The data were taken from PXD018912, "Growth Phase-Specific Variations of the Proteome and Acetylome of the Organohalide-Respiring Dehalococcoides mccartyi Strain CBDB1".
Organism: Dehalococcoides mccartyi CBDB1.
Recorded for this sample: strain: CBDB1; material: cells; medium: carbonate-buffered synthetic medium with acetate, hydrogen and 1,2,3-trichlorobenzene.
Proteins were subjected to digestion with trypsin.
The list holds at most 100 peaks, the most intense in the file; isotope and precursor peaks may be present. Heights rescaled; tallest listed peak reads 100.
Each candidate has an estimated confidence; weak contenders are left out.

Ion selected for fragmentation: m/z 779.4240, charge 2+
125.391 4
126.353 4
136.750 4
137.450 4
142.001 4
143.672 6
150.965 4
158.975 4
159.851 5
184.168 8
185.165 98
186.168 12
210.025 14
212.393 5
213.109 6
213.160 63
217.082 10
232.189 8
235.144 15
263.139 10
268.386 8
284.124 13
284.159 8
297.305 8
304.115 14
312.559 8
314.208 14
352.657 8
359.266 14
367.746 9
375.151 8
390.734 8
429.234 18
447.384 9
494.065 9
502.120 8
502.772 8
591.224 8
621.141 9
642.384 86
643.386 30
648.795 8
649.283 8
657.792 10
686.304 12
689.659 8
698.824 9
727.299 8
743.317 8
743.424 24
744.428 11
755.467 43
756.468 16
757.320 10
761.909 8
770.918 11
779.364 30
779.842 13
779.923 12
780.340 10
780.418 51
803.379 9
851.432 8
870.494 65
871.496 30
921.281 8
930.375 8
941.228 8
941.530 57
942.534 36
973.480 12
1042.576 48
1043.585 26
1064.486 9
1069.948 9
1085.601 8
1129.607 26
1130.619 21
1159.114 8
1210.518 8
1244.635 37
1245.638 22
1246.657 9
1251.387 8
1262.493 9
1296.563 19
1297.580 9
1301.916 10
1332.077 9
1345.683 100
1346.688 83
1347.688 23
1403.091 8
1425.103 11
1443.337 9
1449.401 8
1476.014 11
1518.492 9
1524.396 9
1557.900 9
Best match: IVTDSTADLPADIVK
Confidence in the match: 50%
Alternatives: IVTDSTADLPADLVK, 50%
I/L variants: identical fragment masses.
Measured neutral mass: 1556.833 Da
Assignments, assuming the first:
359.266  y3
642.384  y6
755.467  y7
870.494  y8
941.530  y9
1042.576  y10
1129.607  y11
1244.635  y12
1345.683  y13
213.160  b2
314.208  b3
429.234  b4
803.379  b8
185.165  a2
217.082  internal TD
284.124  internal PAD
304.115  internal TDS
375.151  internal DSTA
186.168  a2 isotope
643.386  y6 isotope
756.468  y7 isotope
871.496  y8 isotope
942.534  y9 isotope
1043.585  y10 isotope
1130.619  y11 isotope
1245.638  y12 isotope
1346.688  y13 isotope
1347.688  y13 2nd isotope